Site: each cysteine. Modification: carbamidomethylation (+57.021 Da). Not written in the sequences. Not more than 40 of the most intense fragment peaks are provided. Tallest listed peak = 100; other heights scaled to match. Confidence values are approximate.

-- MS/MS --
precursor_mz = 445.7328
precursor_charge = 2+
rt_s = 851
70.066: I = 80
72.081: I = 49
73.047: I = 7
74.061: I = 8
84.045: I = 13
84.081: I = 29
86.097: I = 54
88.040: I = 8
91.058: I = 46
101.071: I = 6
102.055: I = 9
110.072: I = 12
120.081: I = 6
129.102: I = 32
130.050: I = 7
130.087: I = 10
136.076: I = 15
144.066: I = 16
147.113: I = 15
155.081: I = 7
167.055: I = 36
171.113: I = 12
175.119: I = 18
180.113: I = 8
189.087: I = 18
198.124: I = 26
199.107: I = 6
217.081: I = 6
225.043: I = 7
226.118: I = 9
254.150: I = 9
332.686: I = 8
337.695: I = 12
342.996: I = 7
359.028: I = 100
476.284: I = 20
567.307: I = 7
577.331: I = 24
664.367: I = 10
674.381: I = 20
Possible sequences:
1. DTPTSLTR	95%
Mods: none
Elemental formula: C36H63N11O15
Share of listed intensity explained: 34%
Bonds covered: 4 of 7
Protein's organism: Plasmodium falciparum
Measured neutral mass: 889.451 Da
Residues whose order the peaks leave open: D1-T2, S5-T7
Identified fragments: 175.119 -> y1, 476.284 -> y4, 577.331 -> y5, 674.381 -> y6, 337.695 -> y6^2, 217.081 -> b2, 88.040 -> a1, 189.087 -> a2, 70.066 -> Imm-P, 74.061 -> Imm-T, 86.097 -> Imm-L/I

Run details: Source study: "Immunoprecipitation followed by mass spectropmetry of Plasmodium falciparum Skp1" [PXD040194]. Origin (species): Plasmodium falciparum 3D7. Digestion: trypsin. Instrument: Q Exactive HF (fragmentation by HCD).